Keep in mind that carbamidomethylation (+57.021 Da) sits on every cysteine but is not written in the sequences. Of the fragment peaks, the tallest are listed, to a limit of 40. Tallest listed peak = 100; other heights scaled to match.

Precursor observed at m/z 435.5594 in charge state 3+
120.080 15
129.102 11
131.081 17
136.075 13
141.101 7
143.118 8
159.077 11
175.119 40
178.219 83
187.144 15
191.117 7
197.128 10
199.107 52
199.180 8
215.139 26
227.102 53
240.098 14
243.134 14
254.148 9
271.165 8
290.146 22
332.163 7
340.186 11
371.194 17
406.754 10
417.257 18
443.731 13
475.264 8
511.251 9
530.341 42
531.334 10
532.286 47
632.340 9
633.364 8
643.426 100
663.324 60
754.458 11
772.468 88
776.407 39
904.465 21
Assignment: GTLEQIMK[GG]DR
Est. probability: 99%
Could also be: none found
Precursor mass error: +0.7 ppm; Observed mass: 1303.656 Da
Explained peaks: 131.081: a2+, 159.077: b2+, 175.119: y1+, 254.148: b3-H2O+, 290.146: y2+, 332.163: y4++, 371.194: LEQ internal, 443.731: y6-H2O++, 511.251: b5-H2O+, 532.286: y3+, 663.324: y4+, 776.407: y5+, 904.465: y6+

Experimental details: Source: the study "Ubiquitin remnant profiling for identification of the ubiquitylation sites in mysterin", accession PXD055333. Taxonomy: Homo sapiens. Experimental condition: strain: HEK293T; material: cells; genotype: mysterin RING finger mutant (H4014N) overexpression; extract: K-ε-GG ubiquitin remnant peptide enrichment. Enzymatic digestion was performed using trypsin. Tandem mass spectra were obtained on Orbitrap Fusion Lumos by means of HCD fragmentation.